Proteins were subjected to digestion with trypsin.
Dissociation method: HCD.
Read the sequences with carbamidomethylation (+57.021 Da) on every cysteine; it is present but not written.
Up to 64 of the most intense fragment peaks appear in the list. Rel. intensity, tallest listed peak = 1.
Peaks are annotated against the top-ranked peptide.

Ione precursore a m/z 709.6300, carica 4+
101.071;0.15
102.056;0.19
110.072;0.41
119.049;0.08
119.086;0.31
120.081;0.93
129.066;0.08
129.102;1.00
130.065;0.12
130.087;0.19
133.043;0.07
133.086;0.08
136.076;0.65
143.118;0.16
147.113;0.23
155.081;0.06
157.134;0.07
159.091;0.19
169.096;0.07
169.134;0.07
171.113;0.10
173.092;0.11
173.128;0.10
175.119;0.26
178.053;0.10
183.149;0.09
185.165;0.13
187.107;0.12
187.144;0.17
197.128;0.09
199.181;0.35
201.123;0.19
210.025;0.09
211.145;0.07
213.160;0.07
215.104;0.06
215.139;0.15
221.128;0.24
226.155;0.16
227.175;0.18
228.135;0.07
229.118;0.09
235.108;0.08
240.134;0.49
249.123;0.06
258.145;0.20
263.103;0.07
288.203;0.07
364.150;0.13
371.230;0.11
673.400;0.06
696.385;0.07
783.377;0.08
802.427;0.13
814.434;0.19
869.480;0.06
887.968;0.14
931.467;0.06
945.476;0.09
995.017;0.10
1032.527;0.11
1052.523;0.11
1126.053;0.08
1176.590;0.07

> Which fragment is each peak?
ion	m/z
y1	147.11
y6	673.40
y7	802.43
y8	931.47
y9	1032.53
y14(2+)	814.43
y15(2+)	887.97
y16(2+)	945.48
y17(2+)	995.02
y18(2+)	1052.52
y19(2+)	1126.05
y20(2+)	1176.59
b3	258.15
b4	371.23
y1-H2O	129.10
y1-NH3	130.09
b3-H2O	240.13
internal-TFD	364.15
imm(Q)	101.07
imm(E)	102.06
imm(F)	120.08

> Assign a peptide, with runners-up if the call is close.
GSLIITFDVDFPKEQLTEEAREGIK
Estimated confidence: probable

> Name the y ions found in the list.
y1, y6, y7, y8, y9, y14, y15, y16, y17, y18, y19 and y20.

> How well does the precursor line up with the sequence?
The error is +7.3 ppm, given a calculated m/z of 709.6248.

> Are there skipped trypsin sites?
2: after K13 and R21.